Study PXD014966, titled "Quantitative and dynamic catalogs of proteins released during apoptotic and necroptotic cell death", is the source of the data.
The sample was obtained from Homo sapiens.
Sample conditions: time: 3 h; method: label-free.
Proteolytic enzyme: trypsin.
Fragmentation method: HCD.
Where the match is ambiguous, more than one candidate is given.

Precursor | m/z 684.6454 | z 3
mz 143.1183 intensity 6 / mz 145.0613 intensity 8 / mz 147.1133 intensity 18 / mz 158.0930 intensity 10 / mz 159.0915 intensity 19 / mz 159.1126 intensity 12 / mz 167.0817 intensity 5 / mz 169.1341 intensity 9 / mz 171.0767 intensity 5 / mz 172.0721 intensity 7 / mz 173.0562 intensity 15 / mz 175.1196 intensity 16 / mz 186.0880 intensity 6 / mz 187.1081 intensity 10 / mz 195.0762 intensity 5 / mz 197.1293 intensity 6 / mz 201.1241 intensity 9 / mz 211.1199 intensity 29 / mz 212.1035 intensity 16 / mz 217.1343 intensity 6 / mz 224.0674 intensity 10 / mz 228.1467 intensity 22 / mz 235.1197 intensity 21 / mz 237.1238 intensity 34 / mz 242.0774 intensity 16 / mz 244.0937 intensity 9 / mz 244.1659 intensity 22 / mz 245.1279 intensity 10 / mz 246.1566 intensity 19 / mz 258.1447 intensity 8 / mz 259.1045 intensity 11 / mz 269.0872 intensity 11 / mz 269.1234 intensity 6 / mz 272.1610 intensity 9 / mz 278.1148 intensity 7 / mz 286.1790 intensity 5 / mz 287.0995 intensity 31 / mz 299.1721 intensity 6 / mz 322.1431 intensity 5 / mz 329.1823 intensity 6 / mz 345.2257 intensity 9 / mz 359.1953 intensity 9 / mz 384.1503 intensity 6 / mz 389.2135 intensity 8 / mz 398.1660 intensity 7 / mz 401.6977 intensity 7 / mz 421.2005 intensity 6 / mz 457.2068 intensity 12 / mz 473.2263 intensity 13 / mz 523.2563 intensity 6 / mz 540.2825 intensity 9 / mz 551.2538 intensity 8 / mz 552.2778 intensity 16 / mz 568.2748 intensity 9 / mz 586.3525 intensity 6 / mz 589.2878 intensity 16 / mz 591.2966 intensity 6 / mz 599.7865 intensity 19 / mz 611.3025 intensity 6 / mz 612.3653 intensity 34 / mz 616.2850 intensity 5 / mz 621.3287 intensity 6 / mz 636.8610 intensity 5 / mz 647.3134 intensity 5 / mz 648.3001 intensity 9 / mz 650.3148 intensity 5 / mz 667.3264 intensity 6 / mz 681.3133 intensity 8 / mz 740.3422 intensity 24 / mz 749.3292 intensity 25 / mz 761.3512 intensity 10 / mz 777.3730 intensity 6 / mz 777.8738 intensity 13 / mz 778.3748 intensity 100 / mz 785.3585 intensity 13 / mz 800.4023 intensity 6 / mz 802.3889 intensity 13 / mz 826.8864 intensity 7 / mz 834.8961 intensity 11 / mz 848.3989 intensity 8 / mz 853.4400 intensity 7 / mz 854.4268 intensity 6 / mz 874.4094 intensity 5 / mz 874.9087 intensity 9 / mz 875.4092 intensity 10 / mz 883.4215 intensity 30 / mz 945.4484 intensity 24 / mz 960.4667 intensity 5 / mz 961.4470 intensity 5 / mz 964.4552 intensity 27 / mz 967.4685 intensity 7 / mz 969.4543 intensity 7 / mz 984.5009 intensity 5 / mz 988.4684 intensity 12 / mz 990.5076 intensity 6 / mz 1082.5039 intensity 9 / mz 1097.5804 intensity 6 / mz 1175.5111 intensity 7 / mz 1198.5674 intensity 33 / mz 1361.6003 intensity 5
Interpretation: N(deam)GNPNGEGLPHWPEYNQK (prob. 85%) / NGN(deam)PNGEGLPHWPEYNQK (prob. 10%)
The site of the modification is ambiguous.
Chemical formula: C90H126N26O30
Calculated mass: 2050.9133 Da
Precursor mass error: +0.5 ppm
Bond coverage: 10 of 17
Observed mass: 2050.914 Da
Identified fragments, taking the likeliest candidate: 147.11 y1, 389.21 y3, 552.28 y4, 778.37 y6, 964.46 y7, 1198.57 y9, 599.79 y9 2+, 777.87 y13 2+, 834.90 y14 2+, 883.42 y15 2+, 173.06 b2, 287.10 b3, 384.15 b4, 258.14 y2-NH3, 761.35 y6-NH3, 874.41 y15-H2O 2+, 874.91 y15-NH3 2+, 269.09 b3-H2O, 145.06 a2, 259.10 a3, 244.09 GEG internal, 269.12 GNP internal, 398.17 PNGE internal, 421.20 PHW internal, 568.27 PNGEGL internal, 159.09 imm W, 875.41 y15-NH3 2+ iso1